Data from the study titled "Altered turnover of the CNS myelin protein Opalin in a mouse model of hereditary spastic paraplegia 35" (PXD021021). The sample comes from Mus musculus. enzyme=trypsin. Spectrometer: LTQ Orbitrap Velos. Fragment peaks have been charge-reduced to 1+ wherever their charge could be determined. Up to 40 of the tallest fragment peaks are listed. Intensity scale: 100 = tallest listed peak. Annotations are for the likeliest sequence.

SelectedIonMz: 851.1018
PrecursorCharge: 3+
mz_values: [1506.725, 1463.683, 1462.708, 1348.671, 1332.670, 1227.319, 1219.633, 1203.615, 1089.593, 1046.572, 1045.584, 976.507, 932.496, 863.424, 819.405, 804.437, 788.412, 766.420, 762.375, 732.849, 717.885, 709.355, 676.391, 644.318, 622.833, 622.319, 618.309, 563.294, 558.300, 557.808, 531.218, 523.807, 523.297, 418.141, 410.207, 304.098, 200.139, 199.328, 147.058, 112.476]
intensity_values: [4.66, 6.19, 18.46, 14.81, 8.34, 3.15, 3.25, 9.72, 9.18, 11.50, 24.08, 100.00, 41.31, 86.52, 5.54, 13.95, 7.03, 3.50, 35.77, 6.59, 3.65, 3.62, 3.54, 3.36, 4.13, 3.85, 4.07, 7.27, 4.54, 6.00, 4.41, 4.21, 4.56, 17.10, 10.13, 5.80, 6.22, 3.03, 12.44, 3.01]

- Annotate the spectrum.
    762.375 y7
  863.424 y8
  976.507 y9
  1089.593 y10
  1332.670 y12
  1506.725 y13
  563.294 b5
  804.437 b7
  932.496 b8
  1045.584 b9
  523.297 b9++
  1219.633 b10
  1348.671 b11
  1462.708 b12
  788.412 b13++
  304.098 int(C(+71.04)E)
  418.141 int(C(+71.04)EN)

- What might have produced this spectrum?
  1) IPQSHIQQIC(+71.04)ENILTSGENLSR	0.99